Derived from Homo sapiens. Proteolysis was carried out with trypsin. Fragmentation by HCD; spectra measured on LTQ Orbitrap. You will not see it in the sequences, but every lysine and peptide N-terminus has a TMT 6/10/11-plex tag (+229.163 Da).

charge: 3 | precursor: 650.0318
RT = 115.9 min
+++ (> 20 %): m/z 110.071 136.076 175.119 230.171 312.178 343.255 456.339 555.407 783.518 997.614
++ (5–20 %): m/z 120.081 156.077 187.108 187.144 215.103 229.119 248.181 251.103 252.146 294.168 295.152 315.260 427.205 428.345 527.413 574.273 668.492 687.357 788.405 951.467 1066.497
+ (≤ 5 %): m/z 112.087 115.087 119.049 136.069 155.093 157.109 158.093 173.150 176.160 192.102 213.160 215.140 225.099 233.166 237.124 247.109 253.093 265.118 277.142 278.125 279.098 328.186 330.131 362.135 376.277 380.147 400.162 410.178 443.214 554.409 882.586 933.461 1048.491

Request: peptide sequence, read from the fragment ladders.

The precursor m/z of 650.0318 at charge 3+ translates to a neutral mass of 1947.074 Da.

Start at 19.018 (water plus a proton) and follow the y series from the C-terminus:
y1 175.119: +156.101 = R
y2 312.178: +137.059 = H
y3 427.205: +115.027 = D
y4 574.273: +147.068 = F
y5 687.357: +113.084 = L/I
y6 788.405: +101.048 = T
y7 951.467: +163.062 = Y
y8 1066.497: +115.030 = D
Mass difference, last y ion to MH+: 881.58 = a stretch that the mass alone does not identify

b ladder from the N-terminus, baseline proton = 1.007:
b1 343.255: +342.248 = L/I with the terminal +229.16
b2 456.339: +113.084 = L/I
b3 555.407: +99.068 = V
b4 668.492: +113.085 = L/I
b5 783.518: +115.026 = D
b6 882.586: +99.068 = V
b7 997.614: +115.028 = D

The peptide assignment is LLVLDVDYTLFDHR, for which the calculated mass is 1947.067 Da. The ladders do not distinguish L from I.

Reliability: confident
Labelled peaks: 110.07 immonium H, 112.09 immonium R-17, 120.08 immonium F, 136.08 immonium Y, 157.11 y1-18, 158.09 y1-17, 175.12 y1, 187.11 int DV-28, 187.14 int TL-28, 213.16 int LV, 215.10 int DV, 215.14 int TL, 225.10 int DH-28, 229.12 int LD, 230.17 whole tag, 237.12 int YT-28, 247.11 int YT-18, 251.10 int DY-28, 253.09 int DH, 265.12 int YT, 279.10 int DY, 294.17 y2-18, 295.15 y2-17, 312.18 y2, 315.26 a1, 328.19 int VLD, 330.13 int DVD, 343.26 b1, 362.14 int DYT-18, 380.15 int DYT, 400.16 int FDH, 410.18 y3-17, 427.21 y3, 428.35 a2, 443.21 int LDVD, 456.34 b2, 527.41 a3, 555.41 b3, 574.27 y4, 668.49 b4, 687.36 y5, 783.52 b5, 788.41 y6, 882.59 b6, 933.46 y7-18, 951.47 y7, 997.61 b7, 1048.49 y8-18, 1066.50 y8